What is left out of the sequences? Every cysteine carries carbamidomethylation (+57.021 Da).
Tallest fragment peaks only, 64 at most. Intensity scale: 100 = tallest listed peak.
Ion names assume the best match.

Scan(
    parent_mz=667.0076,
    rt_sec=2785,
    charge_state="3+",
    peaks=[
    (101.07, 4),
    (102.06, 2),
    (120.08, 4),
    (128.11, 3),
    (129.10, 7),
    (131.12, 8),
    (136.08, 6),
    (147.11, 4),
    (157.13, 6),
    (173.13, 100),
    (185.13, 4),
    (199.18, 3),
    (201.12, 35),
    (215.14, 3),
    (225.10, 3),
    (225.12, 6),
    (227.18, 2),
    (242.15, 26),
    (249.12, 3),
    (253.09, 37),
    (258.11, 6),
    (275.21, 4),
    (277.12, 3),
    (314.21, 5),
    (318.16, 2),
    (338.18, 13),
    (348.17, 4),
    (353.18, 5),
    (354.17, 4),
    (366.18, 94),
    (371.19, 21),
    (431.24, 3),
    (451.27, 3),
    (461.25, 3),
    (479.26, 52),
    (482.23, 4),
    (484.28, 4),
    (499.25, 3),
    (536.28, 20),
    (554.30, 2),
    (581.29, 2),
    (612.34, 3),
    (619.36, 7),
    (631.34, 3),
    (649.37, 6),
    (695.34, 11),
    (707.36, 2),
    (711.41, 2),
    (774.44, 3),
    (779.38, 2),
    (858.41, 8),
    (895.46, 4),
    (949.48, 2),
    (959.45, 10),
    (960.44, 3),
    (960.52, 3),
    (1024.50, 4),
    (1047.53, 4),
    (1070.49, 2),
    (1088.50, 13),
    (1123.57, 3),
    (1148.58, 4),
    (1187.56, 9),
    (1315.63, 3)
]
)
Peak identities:
ion	m/z
y1	147.11
y2	275.21
y6	695.34
y7	858.41
y8	959.45
y9	1088.50
y10	1187.56
y11	1315.63
y13(2+)	779.38
b2	201.12
b3	314.21
y1-18	129.10
y6-64	631.34
y8-64	895.46
y9-64	1024.50
y9-18	1070.49
y10-64	1123.57
a2	173.13
int LQE-18	353.18
int LQE	371.19
int ILQE	484.28
int QELQ	499.25
imm(Q)	101.07
imm(E)	102.06
imm(Y)	136.08
Sequences that fit:
1. SILQELQVETYGSM(+15.99)EKK, secure, 99%
Mods: oxidation on M14 | Calculated monoisotopic mass: 1997.9980 Da | Share of listed intensity explained: 43% | From protein: 26S proteasome non-ATPase regulatory subunit 12 (PSMD12, O00232) | Protein's organism: Homo sapiens | Precursor neutral mass: 1998.001 Da

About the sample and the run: organism=Homo sapiens. Experimental condition: clinical group: histologically normal; time: adult; material: B cells; extract: basic reversed-phase peptide fractionation; method: basic reversed-phase fractionation, LTQ Orbitrap Velos; fraction: 23. Which fragmentation method? HCD.